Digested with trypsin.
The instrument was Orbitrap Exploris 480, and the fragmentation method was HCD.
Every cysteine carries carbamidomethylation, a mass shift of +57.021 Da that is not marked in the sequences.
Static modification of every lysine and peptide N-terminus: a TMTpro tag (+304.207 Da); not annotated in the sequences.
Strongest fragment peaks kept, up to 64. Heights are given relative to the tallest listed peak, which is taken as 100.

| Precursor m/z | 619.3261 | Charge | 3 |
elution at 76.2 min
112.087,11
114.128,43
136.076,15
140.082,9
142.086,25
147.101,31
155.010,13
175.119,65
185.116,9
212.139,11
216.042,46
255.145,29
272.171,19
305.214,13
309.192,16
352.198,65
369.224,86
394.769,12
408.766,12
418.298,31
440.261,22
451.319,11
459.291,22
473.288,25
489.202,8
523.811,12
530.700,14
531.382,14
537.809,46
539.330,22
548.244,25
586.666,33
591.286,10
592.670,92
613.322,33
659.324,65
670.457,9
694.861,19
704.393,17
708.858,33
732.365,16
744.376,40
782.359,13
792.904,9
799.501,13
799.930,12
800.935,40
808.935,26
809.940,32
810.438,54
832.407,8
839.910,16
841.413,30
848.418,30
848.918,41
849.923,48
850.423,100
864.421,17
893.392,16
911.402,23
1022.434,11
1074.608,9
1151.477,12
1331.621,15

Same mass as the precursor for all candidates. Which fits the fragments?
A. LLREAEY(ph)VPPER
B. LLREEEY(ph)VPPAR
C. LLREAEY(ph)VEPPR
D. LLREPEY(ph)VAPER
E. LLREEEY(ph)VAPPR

Answer: E

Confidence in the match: 0.99
Labelled peaks:
| m/z | ion |
|---|---|
| 112.087 | imm. R-NH3 |
| 136.076 | imm. Y |
| 175.119 | y1 |
| 185.116 | y3++ |
| 216.042 | imm. Y(ph) |
| 255.145 | y2-NH3 |
| 272.171 | y2 |
| 305.214 | cleaved tag |
| 352.198 | y3-NH3 |
| 369.224 | y3 |
| 408.766 | b4++ |
| 418.298 | b1 |
| 440.261 | y4 |
| 473.288 | b5++ |
| 531.382 | b2 |
| 537.809 | b6++ |
| 539.330 | y5 |
| 586.666 | precursor-H3PO4+++ |
| 613.322 | precursor-H2O+++ |
| 659.324 | b7++ |
| 670.457 | b3-NH3 |
| 708.858 | b8++ |
| 744.376 | b9++ |
| 782.359 | y6 |
| 792.904 | b10++ |
| 799.501 | b4-NH3 |
| 893.392 | y7-H2O |
| 911.402 | y7 |
| 1022.434 | y8-H2O |
| 1074.608 | b6 |
| 1151.477 | y9-H2O |